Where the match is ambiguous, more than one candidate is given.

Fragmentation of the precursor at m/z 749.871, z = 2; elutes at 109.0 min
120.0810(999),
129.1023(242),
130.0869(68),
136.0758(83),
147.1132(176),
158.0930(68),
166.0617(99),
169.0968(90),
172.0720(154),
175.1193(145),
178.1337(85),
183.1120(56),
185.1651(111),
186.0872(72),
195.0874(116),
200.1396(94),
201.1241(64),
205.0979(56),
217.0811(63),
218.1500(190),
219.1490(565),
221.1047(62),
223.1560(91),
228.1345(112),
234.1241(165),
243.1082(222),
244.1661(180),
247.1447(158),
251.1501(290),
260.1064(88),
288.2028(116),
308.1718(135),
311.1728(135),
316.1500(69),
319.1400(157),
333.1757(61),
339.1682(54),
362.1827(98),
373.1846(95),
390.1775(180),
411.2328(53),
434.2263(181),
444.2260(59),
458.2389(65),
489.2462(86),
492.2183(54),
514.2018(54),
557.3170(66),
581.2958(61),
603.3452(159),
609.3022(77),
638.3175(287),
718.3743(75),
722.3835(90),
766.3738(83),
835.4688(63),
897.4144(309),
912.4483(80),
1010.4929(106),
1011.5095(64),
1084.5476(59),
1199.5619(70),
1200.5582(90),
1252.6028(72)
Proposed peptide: VFGNAIMQGFTDAK (very high, 99%)
Calculated monoisotopic mass: 1497.7286 Da
Intensity explained: 59%
Protein: Lipoprotein (PMI3692, B4EXP2)
Protein positions: 183-196
Species: Proteus mirabilis
Order not fixed by the main ion series: V1-F2, G3-A5
Annotation: 147.1132 [y1], 218.1500 [y2], 333.1757 [y3], 434.2263 [y4], 581.2958 [y5], 638.3175 [y6], 766.3738 [y7], 897.4144 [y8], 1010.4929 [y9], 1252.6028 [y12], 247.1447 [b2], 489.2462 [b5], 129.1023 [y1-H2O], 130.0869 [y1-NH3], 200.1396 [y2-H2O], 201.1241 [y2-NH3], 316.1500 [y3-NH3], 219.1490 [a2], 158.0930 [internal NA-CO], 172.0720 [internal GN], 186.0872 [internal NA], 205.0979 [internal FG], 217.0811 [internal TD], 243.1082 [internal GNA], 260.1064 [internal MQ], 319.1400 [internal FGN], 390.1775 [internal FGNA], 444.2260 [internal AIMQ], 120.0810 [F immonium]

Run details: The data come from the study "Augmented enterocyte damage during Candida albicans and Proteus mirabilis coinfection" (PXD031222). Species listed for the study: Candida albicans and Proteus mirabilis HI4320. Sample details: strain: HI4320; medium: KBM cell culture medium; treatment: none (unconditioned medium); time: 5 h. Protease used: trypsin. What were the spectra measured on? Q Exactive HF.